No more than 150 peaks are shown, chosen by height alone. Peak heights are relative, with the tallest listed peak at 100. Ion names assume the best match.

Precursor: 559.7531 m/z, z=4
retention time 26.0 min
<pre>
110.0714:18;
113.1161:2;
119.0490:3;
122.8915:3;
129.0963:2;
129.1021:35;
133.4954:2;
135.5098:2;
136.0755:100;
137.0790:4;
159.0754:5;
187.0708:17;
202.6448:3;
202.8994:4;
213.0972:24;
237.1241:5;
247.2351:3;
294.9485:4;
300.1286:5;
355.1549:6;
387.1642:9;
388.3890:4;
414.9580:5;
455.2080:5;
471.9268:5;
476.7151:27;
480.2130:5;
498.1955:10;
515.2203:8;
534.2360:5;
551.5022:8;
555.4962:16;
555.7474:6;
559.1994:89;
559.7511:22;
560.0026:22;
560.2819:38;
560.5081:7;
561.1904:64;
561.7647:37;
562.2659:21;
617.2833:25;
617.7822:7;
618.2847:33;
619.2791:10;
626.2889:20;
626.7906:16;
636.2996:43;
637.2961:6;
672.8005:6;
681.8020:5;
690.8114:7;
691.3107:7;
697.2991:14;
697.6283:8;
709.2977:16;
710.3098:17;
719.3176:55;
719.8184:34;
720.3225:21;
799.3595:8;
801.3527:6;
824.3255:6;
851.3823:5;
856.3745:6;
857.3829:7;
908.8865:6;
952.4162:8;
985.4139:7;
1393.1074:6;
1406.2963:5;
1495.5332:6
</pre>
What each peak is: y2 +HG = 213.0972; y3 +S = 300.1286; y4 +S = 387.1642; y5 +Q = 515.2203; y7 +GH = 709.2977; y7^2+ = 355.1549; y8 +D = 824.3255; y9 +K = 952.4162; y9^2+ = 476.7151; y11^2+ +GL = 561.7647; y12^2+ +E = 626.2889; y13^2+ +E = 690.8114; y14^2+ +G = 719.3176; y15^3+ +Y = 534.2360; y16^2+ +T = 851.3823; y17^2+ +D = 908.8865; b5 = 636.2996; b6 +Y = 799.3595; b7 +G = 856.3745; b8 +E = 985.4139; b16^3+ = 617.2833; y5-NH3 = 498.1955; y13-H2O^2+ = 681.8020; y14-H2O^2+ = 710.3098; b5-H2O = 618.2847; b5-NH3 = 619.2791; precursor-NH3^4+ = 555.4962; precursor^4+ = 559.7511; internal GE-CO = 159.0754; internal GE = 187.0708; immonium H = 110.0714; immonium Y = 136.0755; immonium Y isotope = 137.0790; precursor-NH3^4+ isotope = 555.7474; precursor^4+ isotope = 560.0026; y11^2+ isotope = 562.2659; y12^2+ isotope = 626.7906; y13^2+ isotope = 691.3107; y14^2+ isotope = 719.8184; y14^2+ 2nd isotope = 720.3225
Rank 1: KQYDTYGEEGLKDGHQSSHG [0.99]
Modifications: none
Formula: C94H138N28O36
Calculated mass: 2234.9829 Da
Mass error: +0.2 ppm
Bonds covered: 14 of 19
Protein match: DnaJ homolog subfamily B member 11 (DNAJB11, Q9UBS4)
Location: 84-103
Protein's organism: Homo sapiens
Order not shown by the fragments: K1-Y3, G10-L11, G14-H15, H19-G20

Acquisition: This sample is of Homo sapiens origin. Fragmentation was done with HCD.